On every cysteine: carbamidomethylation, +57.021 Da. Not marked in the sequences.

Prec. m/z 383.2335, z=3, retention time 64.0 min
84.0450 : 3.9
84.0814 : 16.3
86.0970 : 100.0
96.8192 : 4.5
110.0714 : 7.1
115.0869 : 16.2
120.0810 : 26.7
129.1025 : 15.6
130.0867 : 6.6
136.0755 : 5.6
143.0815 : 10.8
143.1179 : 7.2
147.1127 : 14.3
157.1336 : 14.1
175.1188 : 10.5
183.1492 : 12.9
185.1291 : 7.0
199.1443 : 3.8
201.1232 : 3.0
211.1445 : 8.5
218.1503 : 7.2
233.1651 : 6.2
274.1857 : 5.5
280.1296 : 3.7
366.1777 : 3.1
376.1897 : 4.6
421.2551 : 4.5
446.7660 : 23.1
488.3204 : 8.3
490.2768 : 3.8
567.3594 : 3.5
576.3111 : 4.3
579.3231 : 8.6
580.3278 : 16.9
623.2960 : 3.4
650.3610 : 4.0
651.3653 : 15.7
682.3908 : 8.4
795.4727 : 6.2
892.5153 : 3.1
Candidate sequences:
1) AALPLN[Deamidated]HLVAK [0.99]
Chemical formula: C53H90N14O14 | Precursor mass error: +2.2 ppm | Backbone bonds with an ion: 7 of 10 | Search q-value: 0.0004 | Source protein: Tryptophan synthase alpha chain (trpA, Q8X7B5) | Location: 189-199 | Species: Escherichia coli | Measured neutral mass: 1146.679 Da
What each peak is:
84.0450 : 3.9 none
84.0814 : 16.3 imm K-NH3
86.0970 : 100.0 imm L/I
96.8192 : 4.5 none
110.0714 : 7.1 imm H
115.0869 : 16.2 a2
120.0810 : 26.7 none
129.1025 : 15.6 y1-H2O
130.0867 : 6.6 y1-NH3
136.0755 : 5.6 none
143.0815 : 10.8 b2
143.1179 : 7.2 none
147.1127 : 14.3 y1
157.1336 : 14.1 int AL-CO
175.1188 : 10.5 none
183.1492 : 12.9 int LP-CO
185.1291 : 7.0 int AL
199.1443 : 3.8 none
201.1232 : 3.0 y2-NH3
211.1445 : 8.5 int LP
218.1503 : 7.2 y2
233.1651 : 6.2 none
274.1857 : 5.5 none
280.1296 : 3.7 none
366.1777 : 3.1 int LN[Deamidated]H
376.1897 : 4.6 none
421.2551 : 4.5 int HLVA
446.7660 : 23.1 y8++
488.3204 : 8.3 none
490.2768 : 3.8 none
567.3594 : 3.5 y5
576.3111 : 4.3 int PLN[Deamidated]HL
579.3231 : 8.6 none
580.3278 : 16.9 none
623.2960 : 3.4 none
650.3610 : 4.0 none
651.3653 : 15.7 none
682.3908 : 8.4 y6
795.4727 : 6.2 y7
892.5153 : 3.1 none

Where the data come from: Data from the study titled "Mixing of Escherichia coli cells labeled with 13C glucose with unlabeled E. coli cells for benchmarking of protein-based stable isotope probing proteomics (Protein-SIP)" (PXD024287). The specimen is from Escherichia coli. The sample: strain: K-12; material: cell pellet; medium: M9 minimal medium with glucose. The digestion used trypsin. Recorded with HCD fragmentation (instrument: Q Exactive Plus).